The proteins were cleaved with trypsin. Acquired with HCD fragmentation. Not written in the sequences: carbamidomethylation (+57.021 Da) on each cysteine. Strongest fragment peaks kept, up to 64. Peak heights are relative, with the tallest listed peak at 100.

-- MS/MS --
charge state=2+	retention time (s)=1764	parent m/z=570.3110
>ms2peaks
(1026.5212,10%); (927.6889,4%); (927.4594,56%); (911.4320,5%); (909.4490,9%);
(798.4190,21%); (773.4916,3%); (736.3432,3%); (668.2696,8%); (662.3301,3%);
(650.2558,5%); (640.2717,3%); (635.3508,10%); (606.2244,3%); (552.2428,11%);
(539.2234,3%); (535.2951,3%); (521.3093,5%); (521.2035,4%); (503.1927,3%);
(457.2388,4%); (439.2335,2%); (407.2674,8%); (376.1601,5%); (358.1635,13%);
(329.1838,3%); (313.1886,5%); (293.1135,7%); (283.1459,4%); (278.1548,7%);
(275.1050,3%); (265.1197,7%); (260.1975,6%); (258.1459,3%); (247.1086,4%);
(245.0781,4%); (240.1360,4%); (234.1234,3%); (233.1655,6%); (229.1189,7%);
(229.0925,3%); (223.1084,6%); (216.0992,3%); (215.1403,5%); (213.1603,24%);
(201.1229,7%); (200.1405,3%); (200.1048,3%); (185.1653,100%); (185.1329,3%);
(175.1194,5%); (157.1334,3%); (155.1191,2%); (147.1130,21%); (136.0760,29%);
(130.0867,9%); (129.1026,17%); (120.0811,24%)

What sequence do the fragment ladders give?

For the precursor at m/z 570.3110 in charge state 2+, the neutral mass is 1138.607 Da.

y ions read from the C-terminal end; the starting point is water plus a proton (19.018):
y1 147.1130: +128.0952 = K
y2 260.1975: +113.0845 = L/I
y3 407.2674: +147.0699 = F
y4 521.3093: +114.0419 = N
y5 635.3508: +114.0415 = N
y6 798.4190: +163.0682 = Y
y7 927.4594: +129.0404 = E
y8 1026.5212: +99.0618 = V
MH+ exceeds the last y ion by 113.09, corresponding to L/I

The matching sequence is LVEYNNFLK, which has a calculated mass of 1138.602 Da. Note that the steps do not separate L from I.

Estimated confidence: confident, 99%
Marked peaks: 147.1130 [y1]; 260.1975 [y2]; 407.2674 [y3]; 521.3093 [y4]; 635.3508 [y5]; 798.4190 [y6]; 927.4594 [y7]; 1026.5212 [y8]; 213.1603 [b2]; 129.1026 [y1-H2O]; 130.0867 [y1-NH3]; 909.4490 [y7-H2O]; 185.1653 [a2]; 201.1229 [int VE-CO]; 229.0925 [int NN]; 229.1189 [int VE]; 265.1197 [int EY-CO]; 275.1050 [int EY-H2O]; 293.1135 [int EY]; 376.1601 [int NNF]; 521.2035 [int EYNN]; 539.2234 [int YNNF]; 120.0811 [immonium F]; 136.0760 [immonium Y]